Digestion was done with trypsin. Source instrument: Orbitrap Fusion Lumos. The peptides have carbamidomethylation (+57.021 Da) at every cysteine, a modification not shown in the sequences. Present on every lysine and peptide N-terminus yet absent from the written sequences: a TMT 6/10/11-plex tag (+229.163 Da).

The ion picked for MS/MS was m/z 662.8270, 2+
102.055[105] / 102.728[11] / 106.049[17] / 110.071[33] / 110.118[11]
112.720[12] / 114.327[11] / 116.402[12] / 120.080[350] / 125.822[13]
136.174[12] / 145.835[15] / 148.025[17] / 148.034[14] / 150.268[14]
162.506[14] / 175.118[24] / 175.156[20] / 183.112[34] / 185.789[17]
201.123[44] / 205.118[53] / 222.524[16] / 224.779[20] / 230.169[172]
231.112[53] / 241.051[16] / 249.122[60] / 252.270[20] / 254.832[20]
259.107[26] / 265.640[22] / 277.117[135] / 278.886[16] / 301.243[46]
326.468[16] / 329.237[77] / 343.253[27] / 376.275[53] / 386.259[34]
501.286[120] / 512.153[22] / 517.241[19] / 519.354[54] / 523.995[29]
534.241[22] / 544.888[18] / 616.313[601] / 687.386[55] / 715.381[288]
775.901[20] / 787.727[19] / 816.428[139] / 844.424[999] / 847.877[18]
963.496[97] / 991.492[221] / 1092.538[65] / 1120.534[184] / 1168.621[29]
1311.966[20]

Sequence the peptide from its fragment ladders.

From precursor m/z 662.8270 and charge 2+, the neutral mass comes to 1323.639 Da.

b ladder as read from the N-terminus, with a proton (1.007) as the base:
b1 329.237: +328.230 = V with the terminal +229.16
b2 386.259: +57.022 = G
b3 501.286: +115.027 = D
b4 616.313: +115.027 = D
b5 715.381: +99.068 = V
b6 844.424: +129.043 = E
b7 991.492: +147.068 = F
b8 1120.534: +129.042 = E
What remains between the final b ion and the whole peptide (MH+, less water)? 186.10 = maybe S + V; order not shown

These steps get as far as VGDDVEFE[gap 186.10], leaving the gaps open.

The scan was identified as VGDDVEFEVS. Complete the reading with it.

- VS: calculated 186.100, observed 186.10
The peptide's calculated mass is 1323.640 Da.

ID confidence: secure, 99%
Identified fragments:
m/z 844.424: b(6)
m/z 616.313: b(4)
m/z 120.080: immonium F
m/z 715.381: b(5)
m/z 991.492: b(7)
m/z 1120.534: b(8)
m/z 230.169: tag ion
m/z 816.428: a(6)
m/z 277.117: internal EF
m/z 501.286: b(3)
m/z 102.055: immonium E
m/z 963.496: a(7)
m/z 329.237: b(1)
m/z 1092.538: a(8)
m/z 249.122: internal EF-CO
m/z 687.386: a(5)
m/z 205.118: y(2)
m/z 301.243: a(1)
m/z 386.259: b(2)
m/z 259.107: internal EF-H2O
m/z 106.049: y(1)